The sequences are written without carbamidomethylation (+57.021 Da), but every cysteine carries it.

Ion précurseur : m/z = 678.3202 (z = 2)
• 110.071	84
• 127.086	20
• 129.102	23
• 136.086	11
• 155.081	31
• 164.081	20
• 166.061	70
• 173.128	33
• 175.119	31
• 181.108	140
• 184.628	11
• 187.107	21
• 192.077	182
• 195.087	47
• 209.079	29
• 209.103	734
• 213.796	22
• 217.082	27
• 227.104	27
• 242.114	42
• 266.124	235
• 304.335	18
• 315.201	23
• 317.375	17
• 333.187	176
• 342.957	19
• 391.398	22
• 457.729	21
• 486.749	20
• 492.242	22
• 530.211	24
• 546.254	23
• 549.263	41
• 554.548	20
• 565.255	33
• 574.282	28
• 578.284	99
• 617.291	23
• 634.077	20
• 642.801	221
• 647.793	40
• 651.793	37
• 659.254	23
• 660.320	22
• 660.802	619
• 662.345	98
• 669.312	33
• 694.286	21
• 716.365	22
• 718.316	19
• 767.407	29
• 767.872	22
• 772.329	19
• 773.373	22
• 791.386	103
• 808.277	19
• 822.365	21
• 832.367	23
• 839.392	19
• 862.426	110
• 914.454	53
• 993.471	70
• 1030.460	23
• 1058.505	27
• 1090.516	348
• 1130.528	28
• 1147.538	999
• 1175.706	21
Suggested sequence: AHGPMAELTDSAR
Certainty: secure
Formula: C55H90N18O20S; Mass error: -3.0 ppm; Share of listed intensity explained: 64%; Backbone bonds with an ion: 10 of 12; Order not shown by the fragments: T9-D10, S11-A12
Peak assignments: {"y1": 175.119, "y3": 333.187, "y5": 549.263, "y6": 662.345, "y7": 791.386, "y8": 862.426, "y9": 993.471, "y10": 1090.516, "y11": 1147.538, "y12^2+": 642.801, "b2": 209.103, "b3": 266.124, "b6": 565.255, "y7-H2O": 773.373, "a2": 181.108, "prec-H2O^2+": 669.312, "internal GP-CO": 127.086, "internal GP": 155.081, "internal HG": 195.087, "internal TD": 217.082, "imm(H)": 110.071}

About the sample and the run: Conditions of this sample: run type: standard. These are HCD spectra. The peptides are synthetic standards.